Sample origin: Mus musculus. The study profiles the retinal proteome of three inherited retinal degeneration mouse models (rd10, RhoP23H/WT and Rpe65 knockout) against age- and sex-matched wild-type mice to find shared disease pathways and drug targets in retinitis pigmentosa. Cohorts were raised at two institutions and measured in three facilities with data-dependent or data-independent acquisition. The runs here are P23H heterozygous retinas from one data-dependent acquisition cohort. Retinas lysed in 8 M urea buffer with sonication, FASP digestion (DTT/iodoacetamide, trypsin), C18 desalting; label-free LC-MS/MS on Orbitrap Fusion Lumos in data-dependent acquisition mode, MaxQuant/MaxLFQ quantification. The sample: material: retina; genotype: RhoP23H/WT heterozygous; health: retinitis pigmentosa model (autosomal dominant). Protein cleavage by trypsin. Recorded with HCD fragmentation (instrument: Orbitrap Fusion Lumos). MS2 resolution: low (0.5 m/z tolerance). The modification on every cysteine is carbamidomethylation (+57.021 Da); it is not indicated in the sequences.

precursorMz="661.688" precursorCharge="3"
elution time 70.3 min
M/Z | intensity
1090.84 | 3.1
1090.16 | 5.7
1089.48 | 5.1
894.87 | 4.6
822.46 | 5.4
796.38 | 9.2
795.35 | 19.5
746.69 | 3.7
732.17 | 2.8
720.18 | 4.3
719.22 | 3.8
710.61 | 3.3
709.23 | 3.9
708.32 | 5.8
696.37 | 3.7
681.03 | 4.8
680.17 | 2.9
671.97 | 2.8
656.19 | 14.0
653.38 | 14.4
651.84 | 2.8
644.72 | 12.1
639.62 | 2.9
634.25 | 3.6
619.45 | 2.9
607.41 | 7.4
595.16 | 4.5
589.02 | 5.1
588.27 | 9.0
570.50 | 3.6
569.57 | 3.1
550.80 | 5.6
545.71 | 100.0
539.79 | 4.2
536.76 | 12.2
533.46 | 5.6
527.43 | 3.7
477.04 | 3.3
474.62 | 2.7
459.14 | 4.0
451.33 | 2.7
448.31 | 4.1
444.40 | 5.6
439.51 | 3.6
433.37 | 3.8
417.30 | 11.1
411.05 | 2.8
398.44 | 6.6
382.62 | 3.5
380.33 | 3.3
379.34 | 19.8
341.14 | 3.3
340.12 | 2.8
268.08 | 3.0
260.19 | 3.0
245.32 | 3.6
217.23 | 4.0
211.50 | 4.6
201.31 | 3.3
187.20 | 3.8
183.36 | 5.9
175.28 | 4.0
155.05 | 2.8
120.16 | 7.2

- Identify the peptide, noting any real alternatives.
  HGLAPGFDVPGLNTYGVLR
Assignment confidence: secure, 99%

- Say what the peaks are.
  120.16 is immonium F, 175.28 is y1, 379.34 is b4, 380.33 is b4 M+1, 444.40 is y4, 533.46 is b6, 536.76 is y10-H2O^2+ or y10-NH3^2+, 545.71 is y10^2+, 607.41 is y5, 708.32 is y6, 795.35 is b8, 796.38 is b8 M+1, 822.46 is y7

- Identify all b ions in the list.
  b4, b6 and b8.

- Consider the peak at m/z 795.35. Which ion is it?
  The m/z 795.35 peak is b8, meaning the first 8 residues (HGLAPGFD), charge 1+.

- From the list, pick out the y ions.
  y1, y4, y5, y6, y7 and y10.

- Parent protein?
  Lactamase, beta-like 1 (Lactbl1, S4R213), residues 553 to 571.